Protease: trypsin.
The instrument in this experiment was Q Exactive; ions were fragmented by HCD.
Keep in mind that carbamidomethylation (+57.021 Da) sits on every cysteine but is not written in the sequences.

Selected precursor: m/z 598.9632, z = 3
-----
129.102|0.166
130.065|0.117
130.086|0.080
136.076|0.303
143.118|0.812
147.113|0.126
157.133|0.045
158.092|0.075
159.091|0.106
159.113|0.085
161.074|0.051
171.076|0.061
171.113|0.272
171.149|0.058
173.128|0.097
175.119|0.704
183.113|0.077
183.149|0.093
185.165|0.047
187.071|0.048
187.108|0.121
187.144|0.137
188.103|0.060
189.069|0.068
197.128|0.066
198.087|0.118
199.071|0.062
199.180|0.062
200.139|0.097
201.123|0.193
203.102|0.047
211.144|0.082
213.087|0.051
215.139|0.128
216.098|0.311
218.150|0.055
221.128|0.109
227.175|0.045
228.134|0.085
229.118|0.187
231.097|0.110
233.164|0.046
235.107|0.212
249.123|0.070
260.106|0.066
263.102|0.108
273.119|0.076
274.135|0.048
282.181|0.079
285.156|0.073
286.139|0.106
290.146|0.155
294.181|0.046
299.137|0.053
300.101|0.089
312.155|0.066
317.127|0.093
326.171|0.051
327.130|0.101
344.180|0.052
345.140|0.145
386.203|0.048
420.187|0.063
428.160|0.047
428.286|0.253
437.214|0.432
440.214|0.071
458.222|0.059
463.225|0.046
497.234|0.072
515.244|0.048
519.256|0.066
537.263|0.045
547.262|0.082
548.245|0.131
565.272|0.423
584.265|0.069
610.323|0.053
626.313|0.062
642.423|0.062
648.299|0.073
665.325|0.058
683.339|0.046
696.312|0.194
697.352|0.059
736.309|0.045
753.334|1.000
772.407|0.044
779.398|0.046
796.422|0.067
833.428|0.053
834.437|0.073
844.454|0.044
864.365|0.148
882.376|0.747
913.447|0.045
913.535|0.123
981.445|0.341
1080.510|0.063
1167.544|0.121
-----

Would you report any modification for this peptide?
Modifications to report: none.

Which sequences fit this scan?
GINTELSVVEGMQFDR
ID confidence: very strong, 99%

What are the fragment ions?
143.12 (a2), 158.09 (y1-NH3), 159.11 (int. SV-CO), 161.07 (int. GM-CO), 171.11 (b2), 173.13 (int. LS-CO), 175.12 (y1), 183.11 (int. LS-H2O), 187.07 (int. EG), 187.11 (int. SV), 188.10 (int. NT-CO), 189.07 (int. GM), 198.09 (int. NT-H2O), 200.14 (int. IN-CO), 201.12 (int. LS), 203.10 (int. TE-CO), 213.09 (int. TE-H2O), 216.10 (int. NT), 228.13 (int. IN), 229.12 (int. VE), 231.10 (int. TE), 235.11 (int. FD-CO), 260.11 (int. MQ), 263.10 (int. FD), 273.12 (y2-NH3), 274.14 (y4-H2O++), 285.16 (b3), 286.14 (int. VEG), 290.15 (y2), 317.13 (int. GMQ), 326.17 (int. TEL-H2O), 327.13 (int. NTE-H2O), 344.18 (int. TEL), 345.14 (int. NTE), 386.20 (b4), 420.19 (y3-NH3), 437.21 (y3), 458.22 (int. INTE), 497.23 (b5-H2O), 515.24 (b5), 547.26 (y4-H2O), 548.25 (y4-NH3), 565.27 (y4), 610.32 (b6-H2O), 696.31 (y5), 697.35 (b7-H2O), 736.31 (y6-NH3), 753.33 (y6), 796.42 (b8-H2O), 864.37 (y7-H2O), 882.38 (y7), 981.45 (y8), 1080.51 (y9), 1167.54 (y10)

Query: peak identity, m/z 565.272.
m/z: 565.272 | Ion: y4 | Description: the last 4 residues (QFDR), charge 1+